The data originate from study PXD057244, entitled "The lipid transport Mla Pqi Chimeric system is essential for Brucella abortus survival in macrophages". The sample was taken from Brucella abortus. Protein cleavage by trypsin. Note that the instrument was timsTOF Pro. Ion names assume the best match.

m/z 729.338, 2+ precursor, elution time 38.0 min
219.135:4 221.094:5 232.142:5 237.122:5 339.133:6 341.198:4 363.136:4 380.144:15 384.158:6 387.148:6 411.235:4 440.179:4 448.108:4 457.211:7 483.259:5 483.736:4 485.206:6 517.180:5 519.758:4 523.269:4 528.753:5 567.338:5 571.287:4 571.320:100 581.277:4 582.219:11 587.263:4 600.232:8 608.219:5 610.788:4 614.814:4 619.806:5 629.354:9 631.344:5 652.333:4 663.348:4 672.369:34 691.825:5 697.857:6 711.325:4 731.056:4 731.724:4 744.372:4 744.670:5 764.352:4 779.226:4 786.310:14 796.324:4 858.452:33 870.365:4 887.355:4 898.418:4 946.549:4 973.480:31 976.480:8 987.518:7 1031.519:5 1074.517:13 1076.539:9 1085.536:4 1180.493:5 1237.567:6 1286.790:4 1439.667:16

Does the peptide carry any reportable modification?
No, none to report.

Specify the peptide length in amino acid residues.
Length: 12 residues.

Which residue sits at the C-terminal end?
Arginine [R].

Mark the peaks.
232.142 is y2 | 571.320 is y5 | 672.369 is y6 | 858.452 is y7 | 973.480 is y8 | 1074.517 is y9 | 1237.567 is y10 | 221.094 is b2 | 384.158 is b3 | 485.206 is b4 | 600.232 is b5 | 786.310 is b6 | 887.355 is b7 | 528.753 is y9-H2O++ | 610.788 is y10-NH3++ | 691.825 is y11-H2O++ | 582.219 is b5-H2O | 457.211 is a4 | 380.144 is int. YTD

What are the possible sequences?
{"GYYTDWTPLEGR": "99%"}

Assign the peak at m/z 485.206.
Assignment for m/z 485.206: b4, i.e. the first 4 residues (GYYT), charge 1+.